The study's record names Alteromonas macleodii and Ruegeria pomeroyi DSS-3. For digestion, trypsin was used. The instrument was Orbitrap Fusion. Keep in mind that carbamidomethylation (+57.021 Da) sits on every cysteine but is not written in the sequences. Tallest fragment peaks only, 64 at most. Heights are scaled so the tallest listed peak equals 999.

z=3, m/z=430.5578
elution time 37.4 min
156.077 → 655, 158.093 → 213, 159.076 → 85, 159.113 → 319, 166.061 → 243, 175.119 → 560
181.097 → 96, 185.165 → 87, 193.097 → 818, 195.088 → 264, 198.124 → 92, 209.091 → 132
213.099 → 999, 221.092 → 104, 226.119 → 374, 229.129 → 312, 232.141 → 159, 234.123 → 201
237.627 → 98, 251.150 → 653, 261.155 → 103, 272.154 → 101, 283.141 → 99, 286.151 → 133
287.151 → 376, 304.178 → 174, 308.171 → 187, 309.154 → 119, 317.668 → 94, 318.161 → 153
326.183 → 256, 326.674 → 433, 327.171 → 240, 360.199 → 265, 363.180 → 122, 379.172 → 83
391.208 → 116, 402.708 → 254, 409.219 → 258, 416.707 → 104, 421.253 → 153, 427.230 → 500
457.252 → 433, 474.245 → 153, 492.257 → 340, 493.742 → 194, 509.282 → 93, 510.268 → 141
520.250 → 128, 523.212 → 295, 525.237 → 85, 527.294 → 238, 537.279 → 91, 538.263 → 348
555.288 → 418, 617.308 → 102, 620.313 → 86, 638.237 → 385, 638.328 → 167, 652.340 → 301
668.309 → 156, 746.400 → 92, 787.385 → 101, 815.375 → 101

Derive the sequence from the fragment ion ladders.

Precursor record: m/z 430.5578 | charge 3+ | neutral mass 1288.652 Da.

y ions read from the C-terminal end; the starting point is water plus a proton (19.018):
y1 156.077: +137.059 = H
y2 213.099: +57.022 = G
y3 326.183: +113.084 = L/I
y4 427.230: +101.047 = T
y5 555.288: +128.058 = Q
y6 652.340: +97.052 = P
Going from the last y ion to the whole peptide (MH+): 637.32 = a gap that this step does not resolve

Series: b; read from: N-terminus; start: a proton (1.007):
b2 251.150: +250.143 = maybe H + L/I; order not shown
b3 308.171: +57.021 = G
b4 409.219: +101.048 = T
b5 510.268: +101.049 = T
b6 638.328: +128.060 = Q

Sequence with mass gaps: [250.143]GTTQPQTLGH. L is written for L/I.

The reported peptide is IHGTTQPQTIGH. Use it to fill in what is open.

250.143 = IH (calculated 250.143)
Calculated mass 1288.652 Da; observed 1288.652 Da.

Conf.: 99%
Annotated peaks: 156.077: y1, 159.076: GT internal, 195.088: y2-H2O, 198.124: QP-CO internal, 213.099: y2, 226.119: QP internal, 251.150: b2, 308.171: b3, 317.668: y6-H2O^2, 318.161: y6-NH3^2, 326.183: y3, 326.674: y6^2, 391.208: b4-H2O, 409.219: b4, 427.230: y4, 492.257: b5-H2O, 510.268: b5, 537.279: y5-H2O, 538.263: y5-NH3, 555.288: y5, 620.313: b6-H2O, 638.328: b6, 652.340: y6